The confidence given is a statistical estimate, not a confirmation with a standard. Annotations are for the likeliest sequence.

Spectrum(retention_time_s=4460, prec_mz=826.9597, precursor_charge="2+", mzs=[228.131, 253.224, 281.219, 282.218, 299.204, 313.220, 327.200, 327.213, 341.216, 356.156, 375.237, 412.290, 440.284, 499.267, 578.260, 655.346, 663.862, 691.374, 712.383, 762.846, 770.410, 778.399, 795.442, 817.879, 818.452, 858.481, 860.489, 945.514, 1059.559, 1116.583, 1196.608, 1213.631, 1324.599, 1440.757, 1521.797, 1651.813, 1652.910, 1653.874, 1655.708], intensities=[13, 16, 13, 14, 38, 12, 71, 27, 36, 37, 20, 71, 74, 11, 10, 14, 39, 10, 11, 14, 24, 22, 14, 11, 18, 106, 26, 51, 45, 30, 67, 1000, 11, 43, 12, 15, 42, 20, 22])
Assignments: 327.200 = b4, 356.156 = int. PGNS, 375.237 = y3, 412.290 = a5, 440.284 = b5, 655.346 = y12-NH3++, 663.862 = y12++, 691.374 = b8-NH3, 712.383 = y14-NH3++, 770.410 = y15++, 778.399 = b9-NH3, 795.442 = b9, 818.452 = parent-NH3++, 858.481 = y7, 945.514 = y8, 1059.559 = y9, 1116.583 = y10, 1196.608 = y11-NH3, 1213.631 = y11, 1440.757 = y14, 1521.797 = y15-H2O, 1652.910 = parent
First choice: IVGGLPGNSPWTVSLR - 99%
Modified residues: none | Elemental formula: C75H121N21O21 | Monoisotopic mass: 1651.9046 Da | Share of listed intensity explained: 85% | Bonds covered: 9 of 15 | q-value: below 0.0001 | Measured neutral mass: 1651.905 Da

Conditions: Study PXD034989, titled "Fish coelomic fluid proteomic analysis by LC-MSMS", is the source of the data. The protease here was trypsin. The instrument used was timsTOF Pro.